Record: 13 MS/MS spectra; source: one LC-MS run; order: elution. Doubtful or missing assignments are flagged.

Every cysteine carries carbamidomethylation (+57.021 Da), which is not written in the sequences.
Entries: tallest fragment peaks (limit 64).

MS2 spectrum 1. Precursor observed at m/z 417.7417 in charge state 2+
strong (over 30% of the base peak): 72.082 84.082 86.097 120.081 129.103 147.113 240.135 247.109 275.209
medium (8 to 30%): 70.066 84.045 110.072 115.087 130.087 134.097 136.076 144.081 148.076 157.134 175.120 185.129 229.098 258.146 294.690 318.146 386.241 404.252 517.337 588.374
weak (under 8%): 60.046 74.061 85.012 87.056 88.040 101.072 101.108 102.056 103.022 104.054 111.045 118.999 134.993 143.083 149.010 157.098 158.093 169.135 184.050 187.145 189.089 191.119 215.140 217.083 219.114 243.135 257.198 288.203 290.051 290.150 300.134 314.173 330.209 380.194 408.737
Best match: (+27.99)-FAAIEKK
Est. probability: 85%
Could also be: anything else [15%]
Assigned peaks:
y1-H2O 129.103
imm(L/I) 86.097
b2 247.109
imm(K-NH3) 84.082
imm(F) 120.081
y1 147.113
int EK-H2O 240.135
y2 275.209
y5 588.374
y1-NH3 130.087
b3 318.146
y4 517.337
int AI-CO 157.134
y3-H2O 386.241
y3 404.252
imm(E-H2O) 84.045
int AI 185.129
b2-H2O 229.098
a1 148.076
int AA-CO 115.087
y5^2 294.690
int EK 258.146
a2 219.114
y2-H2O 257.198
imm(E) 102.056
int AA 143.083
p-H2O^2 408.737
y6^2 330.209
int IE-CO 215.140
a3 290.150
imm(K) 101.108
b3-H2O 300.134
int AIE 314.173
int IE 243.135

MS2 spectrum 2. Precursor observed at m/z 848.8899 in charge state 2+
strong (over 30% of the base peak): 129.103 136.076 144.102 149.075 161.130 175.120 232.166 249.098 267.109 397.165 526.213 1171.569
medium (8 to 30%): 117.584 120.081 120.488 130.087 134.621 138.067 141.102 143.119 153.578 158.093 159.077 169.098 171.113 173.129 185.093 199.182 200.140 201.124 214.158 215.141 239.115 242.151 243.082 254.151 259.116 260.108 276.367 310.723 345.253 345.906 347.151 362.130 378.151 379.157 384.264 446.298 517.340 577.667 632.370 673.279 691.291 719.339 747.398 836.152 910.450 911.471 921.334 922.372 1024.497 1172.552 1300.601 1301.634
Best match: unknown

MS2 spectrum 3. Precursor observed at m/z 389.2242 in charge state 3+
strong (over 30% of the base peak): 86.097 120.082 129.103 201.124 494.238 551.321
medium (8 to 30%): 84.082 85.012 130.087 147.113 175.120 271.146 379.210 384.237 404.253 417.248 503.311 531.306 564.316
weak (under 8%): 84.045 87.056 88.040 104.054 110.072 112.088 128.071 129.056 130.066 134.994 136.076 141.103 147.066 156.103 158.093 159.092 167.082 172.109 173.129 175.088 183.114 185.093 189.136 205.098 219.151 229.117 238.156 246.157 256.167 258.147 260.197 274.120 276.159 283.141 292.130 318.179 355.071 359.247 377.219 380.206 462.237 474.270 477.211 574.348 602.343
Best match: RLNFAFVE(+14.02)R
Est. probability: 85%
Could also be: RLNFAFVER(+14.02) [5%]
Assigned peaks, assuming the first:
imm(F) 120.082
imm(L/I) 86.097
y1 175.120
b3 384.237
a4 503.311
y4 564.316
b4 531.306
y3 417.248
y2 318.179
imm(N) 87.056
y1-NH3 158.093
imm(R-NH3) 112.088
b5 602.343
a5 574.348

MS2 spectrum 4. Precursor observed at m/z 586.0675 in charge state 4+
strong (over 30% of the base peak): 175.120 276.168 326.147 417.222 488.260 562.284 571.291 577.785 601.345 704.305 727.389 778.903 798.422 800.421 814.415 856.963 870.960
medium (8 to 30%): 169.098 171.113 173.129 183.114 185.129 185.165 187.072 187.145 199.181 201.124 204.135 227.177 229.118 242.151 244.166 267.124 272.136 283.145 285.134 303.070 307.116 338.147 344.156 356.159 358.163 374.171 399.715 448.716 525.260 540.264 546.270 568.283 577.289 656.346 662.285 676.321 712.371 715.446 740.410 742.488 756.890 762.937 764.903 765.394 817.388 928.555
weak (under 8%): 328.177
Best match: ERETMGIASVRPTQAIIAGANR
Est. probability: 90%
Could also be: none close
Assigned peaks:
y5 488.260
b15^2 814.415
y6 601.345
y4 417.222
y1 175.120
b6 704.305
b16^2 870.960
b14^2 778.903
b7 817.388
y15^2 762.937
y2-NH3 272.136
int GIA 242.151

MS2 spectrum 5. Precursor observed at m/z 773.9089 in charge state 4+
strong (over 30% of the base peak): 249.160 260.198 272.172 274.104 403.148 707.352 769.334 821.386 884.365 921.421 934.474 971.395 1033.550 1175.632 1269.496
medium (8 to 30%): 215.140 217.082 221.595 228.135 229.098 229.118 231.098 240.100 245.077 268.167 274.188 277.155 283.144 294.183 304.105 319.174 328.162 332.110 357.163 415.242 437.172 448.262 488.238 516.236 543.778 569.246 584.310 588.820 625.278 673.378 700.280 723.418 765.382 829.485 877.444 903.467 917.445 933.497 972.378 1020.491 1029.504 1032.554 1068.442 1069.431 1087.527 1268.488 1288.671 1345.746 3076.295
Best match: SDAYKPMQVQGLNNVVAVSGGNHHNLVLK selected as M+3
Est. probability: 65%
Could also be: SDAYKPMQVQGLN(+0.98)NVVAVSGGNHHNLVLK selected as M+2 [10%]; SDAYKPMQVQGLNN(+0.98)VVAVSGGNHHNLVLK selected as M+2 [10%]; anything else [15%]
Assigned peaks, assuming the first:
y11 1175.632
b3 274.104
y2 260.198
b8 921.421
y13^2 673.378
b4 437.172
y13 1345.746
b9 1020.491

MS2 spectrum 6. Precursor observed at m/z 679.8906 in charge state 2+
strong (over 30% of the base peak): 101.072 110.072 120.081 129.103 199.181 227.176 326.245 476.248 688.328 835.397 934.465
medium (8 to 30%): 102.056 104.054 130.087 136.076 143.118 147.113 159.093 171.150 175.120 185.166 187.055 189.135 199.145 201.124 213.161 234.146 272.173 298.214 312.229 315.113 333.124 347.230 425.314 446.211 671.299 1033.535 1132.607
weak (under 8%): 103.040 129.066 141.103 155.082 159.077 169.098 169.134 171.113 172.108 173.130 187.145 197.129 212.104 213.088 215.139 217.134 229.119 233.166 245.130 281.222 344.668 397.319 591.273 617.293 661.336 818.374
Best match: LLVVVFPDTGE(+14.02)R
Est. probability: 65%
Could also be: LLVVVFPDTGER(+14.02) [20%]; anything else [15%]
Assigned peaks, assuming the first:
b2 227.176
a2 199.181
y4 476.248
y7 835.397
y8 934.465
imm(F) 120.081
y6 688.328
b3 326.245
y9 1033.535
int VV 199.145
int VV-CO 171.150
y1 175.120
int LV 213.161
y10 1132.607
int LVV 312.229
y6-NH3 671.299
b4 425.314
int VVV 298.214
int LV-CO 185.166
a4 397.319
y6^2 344.668
int PD 213.088
int FP-CO 217.134
int FP 245.130
y5 591.273
y7-NH3 818.374
int TG 159.077

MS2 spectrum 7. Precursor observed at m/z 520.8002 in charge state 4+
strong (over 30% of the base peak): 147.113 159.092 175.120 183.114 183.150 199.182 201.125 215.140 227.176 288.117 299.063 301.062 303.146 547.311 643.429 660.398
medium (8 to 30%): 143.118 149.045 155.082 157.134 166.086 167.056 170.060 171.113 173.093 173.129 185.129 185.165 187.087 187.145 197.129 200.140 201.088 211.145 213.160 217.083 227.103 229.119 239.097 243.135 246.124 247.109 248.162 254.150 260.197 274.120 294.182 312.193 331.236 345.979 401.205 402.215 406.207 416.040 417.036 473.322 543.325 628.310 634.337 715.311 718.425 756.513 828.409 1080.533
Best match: LIELGHDKIDTALLSEAIK selected as M+1
Est. probability: 90%
Could also be: none close
Assigned peaks:
a2 199.182
y1 147.113
y5 547.311
y6 660.398
b2 227.176
y2 260.197
y3 331.236

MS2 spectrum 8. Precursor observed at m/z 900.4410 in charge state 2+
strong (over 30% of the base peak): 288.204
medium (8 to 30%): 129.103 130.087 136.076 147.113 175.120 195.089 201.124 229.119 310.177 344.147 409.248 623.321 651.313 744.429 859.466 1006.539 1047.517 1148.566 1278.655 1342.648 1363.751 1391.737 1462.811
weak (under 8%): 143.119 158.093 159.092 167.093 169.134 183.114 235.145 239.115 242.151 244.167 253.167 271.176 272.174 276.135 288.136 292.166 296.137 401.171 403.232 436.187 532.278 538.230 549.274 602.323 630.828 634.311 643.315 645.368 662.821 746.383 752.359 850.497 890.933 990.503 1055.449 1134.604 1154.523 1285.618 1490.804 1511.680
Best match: LDDIGHTGMDVIEDIR selected as M+1
Est. probability: 99%
Could also be: none close
Assigned peaks:
y2 288.204
y10 1148.566
y9 1047.517
y1 175.120
b3 344.147
y7 859.466
a2 201.124
y6 744.429
int GH 195.089
a6 623.321
b2 229.119
b6 651.313
y12 1342.648
b12^2 634.311
int GH-CO 167.093
y3 403.232
int HT 239.115
b10 1055.449
int GHT 296.137
b7 752.359
y2-NH3 271.176
y11 1285.618
y5 645.368
y12-H2O^2 662.821
y11^2 643.315
y8 990.503
y1-NH3 158.093
b14 1511.680
y4 532.278
b11 1154.523
p-H2O^2 890.933
int DDIG 401.171

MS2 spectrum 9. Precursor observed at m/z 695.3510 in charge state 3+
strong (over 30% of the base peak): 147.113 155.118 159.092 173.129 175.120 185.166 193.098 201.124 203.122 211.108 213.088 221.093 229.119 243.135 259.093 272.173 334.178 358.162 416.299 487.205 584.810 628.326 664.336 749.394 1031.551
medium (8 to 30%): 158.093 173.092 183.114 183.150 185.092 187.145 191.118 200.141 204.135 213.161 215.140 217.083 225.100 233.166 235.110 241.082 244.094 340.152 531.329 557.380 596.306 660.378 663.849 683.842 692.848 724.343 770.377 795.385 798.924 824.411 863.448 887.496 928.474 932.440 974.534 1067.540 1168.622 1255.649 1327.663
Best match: not identified

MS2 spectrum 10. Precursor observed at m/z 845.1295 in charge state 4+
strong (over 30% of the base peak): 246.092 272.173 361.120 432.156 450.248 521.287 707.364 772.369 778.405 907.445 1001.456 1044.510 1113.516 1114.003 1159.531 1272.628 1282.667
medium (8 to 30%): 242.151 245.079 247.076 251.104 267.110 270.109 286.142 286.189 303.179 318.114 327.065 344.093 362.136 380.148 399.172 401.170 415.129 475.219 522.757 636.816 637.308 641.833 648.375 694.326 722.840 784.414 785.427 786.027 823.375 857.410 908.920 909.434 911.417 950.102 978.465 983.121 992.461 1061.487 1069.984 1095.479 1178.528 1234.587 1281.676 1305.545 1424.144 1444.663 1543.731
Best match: NMDAVDYTLESHGQTGDVGDLDHEAWAFAGR
Est. probability: 99%
Could also be: none close
Assigned peaks:
y7 778.405
b2 246.092
y8 907.445
b3 361.120
y6 707.364
y9 1044.510
y5 521.287
y19^2 1001.456
y21^2 1113.516
y4 450.248
b4 432.156
y10 1159.531
y14^2 772.369
y11 1272.628
y13 1444.663
int DAV 286.142
y23^2 1234.587
y9^2 522.757
y20^2 1069.984
int MDA 318.114
y13^2 722.840
int DYT-H2O 362.136
int DAVD 401.170
y3 303.179
y14 1543.731
y17^2 908.920
int DYT 380.148
y20-NH3^2 1061.487
b3-NH3 344.093
y25^3 911.417
y11^2 636.816
int HE 267.110
y12^2 694.326
y19-H2O^2 992.461
int MD 247.076
y23^3 823.375
b4-NH3 415.129
y26^2 1424.144

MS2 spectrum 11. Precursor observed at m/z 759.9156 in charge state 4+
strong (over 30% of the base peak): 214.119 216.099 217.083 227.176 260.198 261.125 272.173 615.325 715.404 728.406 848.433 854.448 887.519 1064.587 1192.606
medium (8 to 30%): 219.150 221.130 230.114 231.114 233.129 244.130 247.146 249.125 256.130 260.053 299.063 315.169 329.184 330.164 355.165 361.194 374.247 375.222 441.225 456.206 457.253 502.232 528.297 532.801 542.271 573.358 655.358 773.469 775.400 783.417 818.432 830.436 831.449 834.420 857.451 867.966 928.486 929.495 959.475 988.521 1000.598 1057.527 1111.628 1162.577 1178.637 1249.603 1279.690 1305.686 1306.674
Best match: IIFVTDKVSSLTNHFGSIFVDPDKDIK selected as M+1
Est. probability: 85%
Could also be: anything else [15%]
Assigned peaks:
y6 715.404
y2 260.198
b2 227.176
y8 929.495
y7 830.436
b3 374.247
y3 375.222

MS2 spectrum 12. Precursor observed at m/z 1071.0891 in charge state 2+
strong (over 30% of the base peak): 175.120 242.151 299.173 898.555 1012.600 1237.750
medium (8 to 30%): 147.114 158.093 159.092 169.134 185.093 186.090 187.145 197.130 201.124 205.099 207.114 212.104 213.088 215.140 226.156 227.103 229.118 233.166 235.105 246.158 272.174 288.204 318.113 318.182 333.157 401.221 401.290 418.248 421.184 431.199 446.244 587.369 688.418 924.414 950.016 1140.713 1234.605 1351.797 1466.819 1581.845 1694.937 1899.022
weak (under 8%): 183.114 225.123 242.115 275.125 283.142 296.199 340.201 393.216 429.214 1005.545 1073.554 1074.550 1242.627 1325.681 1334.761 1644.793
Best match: LQGFLDDNPKNPITWLIR selected as M+1
Est. probability: 99%
Could also be: none close
Assigned peaks:
y7 898.555
y10 1237.750
y1 175.120
y8 1012.600
b2 242.151
b3 299.173
int PK 226.156
y5 688.418
y11 1351.797
int IT-CO 187.145
a4 418.248
y13 1581.845
y12 1466.819
imm(W) 159.092
y4 587.369
int IT 215.140
int ITW 401.221
y3 401.290
y16^2 950.016
int IT-H2O 197.130
int QGF 333.157
int GFL 318.182
y2 288.204
y14 1694.937
int LD-CO 201.124
int QG 186.090
b4 446.244
int NP 212.104
int GF 205.099
y16 1899.022
int LD 229.118
y1-NH3 158.093
b2-NH3 225.123
y11-NH3 1334.761
b11 1242.627
int NPK 340.201
b4-NH3 429.214

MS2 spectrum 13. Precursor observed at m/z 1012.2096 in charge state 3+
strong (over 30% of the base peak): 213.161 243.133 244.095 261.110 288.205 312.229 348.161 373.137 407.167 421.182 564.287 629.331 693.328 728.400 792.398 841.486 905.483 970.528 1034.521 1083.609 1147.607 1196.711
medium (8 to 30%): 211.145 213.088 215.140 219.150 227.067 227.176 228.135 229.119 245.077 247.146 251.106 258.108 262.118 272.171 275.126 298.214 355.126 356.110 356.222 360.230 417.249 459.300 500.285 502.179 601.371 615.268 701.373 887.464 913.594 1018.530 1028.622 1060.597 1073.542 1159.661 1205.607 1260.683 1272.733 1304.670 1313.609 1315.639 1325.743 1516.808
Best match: IVVFLNKVDMLEDQELLELVEM(+15.99)EIR selected as M+1
Est. probability: 99%
Could also be: none close
Assigned peaks:
b2 213.161
y8-CH4SO 970.528
y6 792.398
y5 693.328
y2 288.205
y6-CH4SO 728.400
y7 905.483
y9 1147.607
y7-CH4SO 841.486
y8 1034.521
y9-CH4SO 1083.609
y5-CH4SO 629.331
b3 312.229
int EDQ 373.137
y4 564.287
b15^2 887.464
y4-CH4SO 500.285
b10 1159.661
b8 913.594
b4 459.300
b9 1028.622
y3 417.249
y10 1260.683
b11 1272.733
b13 1516.808
int ELL 356.222
int EDQ-H2O 355.126
y11-CH4SO 1325.743
int VFL 360.230
int EDQE 502.179

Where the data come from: Species listed for the study: Candidatus Kuenenia stuttgartensis and Candidatus Brocadia sapporoensis. Sample conditions: material: enrichment culture biomass. Protease used: trypsin. MS instrument: Q Exactive | fragmentation: HCD.